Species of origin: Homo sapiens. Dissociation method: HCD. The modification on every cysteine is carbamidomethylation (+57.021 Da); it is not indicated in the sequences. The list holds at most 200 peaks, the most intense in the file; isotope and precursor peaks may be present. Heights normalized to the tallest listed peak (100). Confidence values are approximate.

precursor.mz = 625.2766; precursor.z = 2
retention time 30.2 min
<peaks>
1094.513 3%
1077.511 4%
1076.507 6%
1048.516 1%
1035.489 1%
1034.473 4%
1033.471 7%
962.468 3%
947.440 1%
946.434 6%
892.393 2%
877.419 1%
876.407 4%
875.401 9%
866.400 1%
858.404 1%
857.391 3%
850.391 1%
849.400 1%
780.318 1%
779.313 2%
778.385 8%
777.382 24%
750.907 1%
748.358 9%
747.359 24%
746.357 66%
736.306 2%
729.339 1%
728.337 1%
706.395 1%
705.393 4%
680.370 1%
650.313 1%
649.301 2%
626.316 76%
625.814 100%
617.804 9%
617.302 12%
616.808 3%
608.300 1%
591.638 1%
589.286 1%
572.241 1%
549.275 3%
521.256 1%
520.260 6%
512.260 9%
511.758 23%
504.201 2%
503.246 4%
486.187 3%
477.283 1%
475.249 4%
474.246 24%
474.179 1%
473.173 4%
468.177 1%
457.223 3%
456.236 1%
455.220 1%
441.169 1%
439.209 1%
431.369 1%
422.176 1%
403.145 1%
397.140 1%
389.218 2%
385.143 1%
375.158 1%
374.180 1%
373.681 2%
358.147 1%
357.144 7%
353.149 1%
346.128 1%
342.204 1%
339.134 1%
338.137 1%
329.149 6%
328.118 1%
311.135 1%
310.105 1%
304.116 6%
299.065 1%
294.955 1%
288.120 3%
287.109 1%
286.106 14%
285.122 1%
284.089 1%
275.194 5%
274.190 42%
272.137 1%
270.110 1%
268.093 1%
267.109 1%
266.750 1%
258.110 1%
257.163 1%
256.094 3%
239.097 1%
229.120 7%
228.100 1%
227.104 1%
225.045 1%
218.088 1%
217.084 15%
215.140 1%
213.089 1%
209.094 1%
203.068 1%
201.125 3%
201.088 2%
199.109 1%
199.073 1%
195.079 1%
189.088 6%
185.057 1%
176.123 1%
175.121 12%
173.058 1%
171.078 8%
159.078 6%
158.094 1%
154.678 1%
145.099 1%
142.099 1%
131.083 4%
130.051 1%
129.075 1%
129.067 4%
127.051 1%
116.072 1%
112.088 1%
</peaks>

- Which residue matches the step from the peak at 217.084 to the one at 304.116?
  The observed gap, 87.032, agrees with the residue mass of serine (S), 87.032.

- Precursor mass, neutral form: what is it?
  The m/z less the proton mass (1.00728), all multiplied by 2, is 1248.539 Da.

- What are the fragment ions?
  746.357 [y6], 274.190 [y2], 747.359 [y6 iso1], 217.084 [b2], 286.106 [b3-H2O], 175.121 [y1], 748.358 [y6 iso2], 875.401 [y7], 357.144 [b4-H2O], 1033.471 [y9], 520.260 [y4], 159.078 [int(SA)], 946.434 [y8], 304.116 [b3], 189.088 [a2], 275.194 [y2 iso1], 131.083 [int(SA-CO)], 473.173 [int(PEMD)], 876.407 [y7 iso1], 1034.473 [y9 iso1], 288.120 [int(SAE)], 857.391 [y7-H2O], 486.187 [b5-H2O], 389.218 [y3], 201.088 [int(AE)], 373.681 [y6 2+], 504.201 [b5], 649.301 [y5], 227.104 [int(EP)], 947.440 [y8 iso1], 474.179 [int(PEMD) iso1], 270.110 [int(SAE-H2O)], 358.147 [int(PEM)], 572.241 [int(PEMDV)], 287.109 [b3-H2O iso1], 374.180 [y6 2+ iso1], 112.088 [imm. R-NH3], 185.057 [int(DS-H2O)], 199.073 [b2-H2O], 209.094 [int(EP-H2O)], 257.163 [y2-NH3], 158.094 [y1-NH3], 375.158 [b4], 203.068 [int(DS)], 218.088 [b2 iso1], 176.123 [y1 iso1], 199.109 [int(EP-CO)]

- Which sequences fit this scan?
  1. TDSAEPEMDVR - near certain, 99%

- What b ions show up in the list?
  b2, b3, b4 and b5.